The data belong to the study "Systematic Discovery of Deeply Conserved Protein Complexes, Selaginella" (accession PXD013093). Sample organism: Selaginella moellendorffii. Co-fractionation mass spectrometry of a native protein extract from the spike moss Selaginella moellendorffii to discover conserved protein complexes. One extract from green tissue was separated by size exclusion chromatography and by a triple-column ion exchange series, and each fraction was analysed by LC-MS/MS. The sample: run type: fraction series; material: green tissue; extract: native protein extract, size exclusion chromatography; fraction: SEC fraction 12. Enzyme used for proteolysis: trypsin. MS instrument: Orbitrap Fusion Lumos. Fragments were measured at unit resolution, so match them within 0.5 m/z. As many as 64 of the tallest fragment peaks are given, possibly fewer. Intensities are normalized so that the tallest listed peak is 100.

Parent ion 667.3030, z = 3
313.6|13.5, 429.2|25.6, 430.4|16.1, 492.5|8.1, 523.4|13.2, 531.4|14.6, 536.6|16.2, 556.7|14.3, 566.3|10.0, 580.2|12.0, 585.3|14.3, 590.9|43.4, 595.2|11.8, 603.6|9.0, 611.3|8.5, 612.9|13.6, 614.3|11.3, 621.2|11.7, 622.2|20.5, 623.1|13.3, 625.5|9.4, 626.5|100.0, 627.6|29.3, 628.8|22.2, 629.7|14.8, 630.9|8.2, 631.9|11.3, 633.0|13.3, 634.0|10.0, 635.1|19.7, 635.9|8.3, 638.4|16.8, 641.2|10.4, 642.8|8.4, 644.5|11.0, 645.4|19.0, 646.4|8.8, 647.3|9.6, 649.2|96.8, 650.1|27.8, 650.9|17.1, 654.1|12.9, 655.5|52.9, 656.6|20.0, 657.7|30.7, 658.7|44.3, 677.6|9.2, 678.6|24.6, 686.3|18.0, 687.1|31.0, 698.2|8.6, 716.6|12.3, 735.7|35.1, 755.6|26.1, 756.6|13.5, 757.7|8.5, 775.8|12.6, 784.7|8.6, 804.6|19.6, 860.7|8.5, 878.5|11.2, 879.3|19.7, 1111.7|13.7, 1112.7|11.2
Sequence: DDYHNPTFTGTIDHGGPR (strong, 90%)
Mods: none
Chemical formula: C86H122N26O30
Precursor error: +2.6 ppm
Intensity explained: 14%
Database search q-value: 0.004
Measured neutral mass: 1998.887 Da
Labelled peaks:
523.4	y5
590.9	y16^3
625.5	b11^2
638.4	y6
645.4	b5
646.4	b5+i
678.6	y13^2
735.7	y14^2